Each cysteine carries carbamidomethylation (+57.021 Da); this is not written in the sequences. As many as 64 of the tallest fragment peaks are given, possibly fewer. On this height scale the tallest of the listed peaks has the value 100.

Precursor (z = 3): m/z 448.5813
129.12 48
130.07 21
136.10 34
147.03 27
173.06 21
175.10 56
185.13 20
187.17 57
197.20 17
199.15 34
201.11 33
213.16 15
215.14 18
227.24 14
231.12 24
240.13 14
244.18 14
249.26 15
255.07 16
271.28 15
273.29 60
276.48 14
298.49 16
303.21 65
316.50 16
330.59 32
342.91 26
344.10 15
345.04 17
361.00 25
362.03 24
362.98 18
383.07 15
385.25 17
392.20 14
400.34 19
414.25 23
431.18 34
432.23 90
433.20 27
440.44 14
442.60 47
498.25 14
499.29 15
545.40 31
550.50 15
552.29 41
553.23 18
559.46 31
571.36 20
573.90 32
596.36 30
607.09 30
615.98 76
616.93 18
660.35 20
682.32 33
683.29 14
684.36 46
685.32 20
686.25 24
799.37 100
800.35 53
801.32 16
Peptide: LLRDADDLQ(+0.98)KR
Conf.: very high
Also possible: -
Calculated monoisotopic mass: 1342.7205 Da
Error: +1.2 ppm
Share of listed intensity explained: 48%
Bond coverage: 8 of 10
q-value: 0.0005
Source protein: Apolipoprotein E (APOE, P02649)
Location: 166-176
Species: Homo sapiens
Precursor neutral mass: 1342.722 Da
Order not shown by the fragments: R3-D4, A5-D6
Assignments:
129.12 48 ?
130.07 21 ?
136.10 34 ?
147.03 27 ?
173.06 21 ?
175.10 56 y1
185.13 20 ?
187.17 57 ?
197.20 17 ?
199.15 34 a2
201.11 33 ?
213.16 15 ?
215.14 18 ?
227.24 14 b2
231.12 24 ?
240.13 14 ?
244.18 14 ?
249.26 15 ?
255.07 16 ?
271.28 15 ?
273.29 60 y4++
276.48 14 ?
298.49 16 ?
303.21 65 y2
316.50 16 ?
330.59 32 y5++
342.91 26 b6++
344.10 15 ?
345.04 17 ?
361.00 25 ?
362.03 24 ?
362.98 18 ?
383.07 15 ?
385.25 17 ?
392.20 14 ?
400.34 19 b7++
414.25 23 y3-H2O
431.18 34 ?
432.23 90 y3
433.20 27 y3 iso1
440.44 14 ?
442.60 47 precursor-H2O+++
498.25 14 b4
499.29 15 ?
545.40 31 y4
550.50 15 ?
552.29 41 ?
553.23 18 ?
559.46 31 y9++
571.36 20 ?
573.90 32 ?
596.36 30 ?
607.09 30 ?
615.98 76 y10++
616.93 18 ?
660.35 20 y5
682.32 33 ?
683.29 14 ?
684.36 46 b6
685.32 20 b6 iso1
686.25 24 ?
799.37 100 b7
800.35 53 b7 iso1
801.32 16 ?

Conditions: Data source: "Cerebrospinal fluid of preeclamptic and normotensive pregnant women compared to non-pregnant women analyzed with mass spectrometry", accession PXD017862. The sample was obtained from Homo sapiens. Digestion protease: trypsin. The fragmentation method was HCD, and the measurements were made on Orbitrap Fusion Lumos. Fragments were measured at unit resolution, so match them within 0.5 m/z.